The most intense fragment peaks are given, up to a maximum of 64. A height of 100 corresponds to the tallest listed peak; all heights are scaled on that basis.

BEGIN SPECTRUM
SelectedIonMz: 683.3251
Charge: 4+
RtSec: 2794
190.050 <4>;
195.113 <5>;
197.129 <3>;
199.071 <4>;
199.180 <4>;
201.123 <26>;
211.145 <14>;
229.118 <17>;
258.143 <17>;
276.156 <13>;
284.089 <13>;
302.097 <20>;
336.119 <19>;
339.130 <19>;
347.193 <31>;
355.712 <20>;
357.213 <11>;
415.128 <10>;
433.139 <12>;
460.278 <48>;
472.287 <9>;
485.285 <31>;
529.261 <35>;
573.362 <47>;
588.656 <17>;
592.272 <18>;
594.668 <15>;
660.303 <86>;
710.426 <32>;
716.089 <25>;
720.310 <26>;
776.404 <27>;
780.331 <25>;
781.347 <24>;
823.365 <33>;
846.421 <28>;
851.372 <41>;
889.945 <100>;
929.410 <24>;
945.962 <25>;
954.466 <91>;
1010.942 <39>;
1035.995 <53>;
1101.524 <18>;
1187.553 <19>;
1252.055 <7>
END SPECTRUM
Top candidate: KVEGDMYESANNRAEYYHLLAEK (prob. 99%)
PTMs: none; Error: -1.5 ppm; Explained intensity: 73%; Taxon: Mus musculus; Order taken from the database: K1-V2, G4-D5, A10-Y16, E22-K23
What each peak is: 201.123 int. VE-CO, 211.145 b2-NH3, 229.118 int. VE, 258.143 y2-H2O, 276.156 y2, 284.089 int. EGD-H2O, 302.097 int. EGD, 347.193 y3, 355.712 y6++, 357.213 b3, 433.139 int. EGDM, 460.278 y4, 529.261 b5, 573.362 y5, 660.303 b6, 710.426 y6, 823.365 b7, 846.421 y14++, 889.945 y15++, 929.410 b16++, 945.962 y16-NH3++, 954.466 y16++, 1010.942 b17++, 1035.995 y17++, 1101.524 y18++, 1187.553 y20++, 1252.055 y21++

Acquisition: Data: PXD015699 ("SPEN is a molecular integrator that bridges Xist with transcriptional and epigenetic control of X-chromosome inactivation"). The sample was taken from Mus musculus. Conditions of this sample: material: nuclear extract; extract: GFP-trap immunoprecipitate. Proteins were subjected to digestion with trypsin. Fragmentation: HCD; instrument: Q Exactive HF-X.